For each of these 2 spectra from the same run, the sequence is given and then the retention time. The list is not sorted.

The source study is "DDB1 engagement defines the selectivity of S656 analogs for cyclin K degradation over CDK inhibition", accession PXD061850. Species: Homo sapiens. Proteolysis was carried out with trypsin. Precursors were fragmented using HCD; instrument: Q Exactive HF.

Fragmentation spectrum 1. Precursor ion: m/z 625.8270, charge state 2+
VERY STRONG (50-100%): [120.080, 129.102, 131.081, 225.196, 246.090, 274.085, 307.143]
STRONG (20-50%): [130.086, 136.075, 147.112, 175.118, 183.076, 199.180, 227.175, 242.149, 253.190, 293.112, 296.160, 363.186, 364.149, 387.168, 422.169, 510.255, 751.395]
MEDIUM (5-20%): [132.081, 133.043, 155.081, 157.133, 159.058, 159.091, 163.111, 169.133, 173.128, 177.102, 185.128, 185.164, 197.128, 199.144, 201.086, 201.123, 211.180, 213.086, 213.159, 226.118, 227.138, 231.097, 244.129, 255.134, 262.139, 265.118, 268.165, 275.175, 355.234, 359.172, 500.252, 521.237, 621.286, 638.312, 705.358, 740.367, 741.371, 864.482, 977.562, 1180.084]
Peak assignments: imm(F) (120.080); y1-H2O (129.102); y1-NH3 (130.086); imm(C(cam)) (133.043); y1 (147.112); y2-H2O (244.129); a2 (246.090); y2 (262.139); b2 (274.085); int(LLQ) (355.234); a3 (359.172); y3 (363.186); int(FTD) (364.149); b3 (387.168); b4 (500.252); y4 (510.255); y5-NH3 (621.286); y5 (638.312); y6 (751.395); y7 (864.482); y8 (977.562)
Possible sequences:
1. [Delta:H(2)C(2)]-SC[Carbamidomethyl]LLLQFTDK | 85%
2. something else | 15%
RT: 109.2 min

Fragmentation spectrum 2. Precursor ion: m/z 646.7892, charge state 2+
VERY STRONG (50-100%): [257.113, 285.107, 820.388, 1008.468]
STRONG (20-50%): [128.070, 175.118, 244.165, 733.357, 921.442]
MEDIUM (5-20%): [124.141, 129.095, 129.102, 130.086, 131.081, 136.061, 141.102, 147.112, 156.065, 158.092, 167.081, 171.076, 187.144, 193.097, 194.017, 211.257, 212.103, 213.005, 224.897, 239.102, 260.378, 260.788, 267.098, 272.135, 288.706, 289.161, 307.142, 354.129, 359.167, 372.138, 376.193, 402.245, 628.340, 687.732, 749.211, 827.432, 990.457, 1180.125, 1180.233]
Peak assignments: a1 (128.070); b1 (156.065); y1-NH3 (158.092); y1 (175.118); a2 (257.113); b2-H2O (267.098); y2-NH3 (272.135); b2 (285.107); y2 (289.161); b3-H2O (354.129); y3-NH3 (359.167); b3 (372.138); y3 (376.193); y7 (733.357); y8 (820.388); y9 (921.442); y10-H2O (990.457); y10 (1008.468)
Possible sequences:
1. [Delta:H(2)C(2)]-EESTSSGNVSNR | 90%
RT: 15.1 min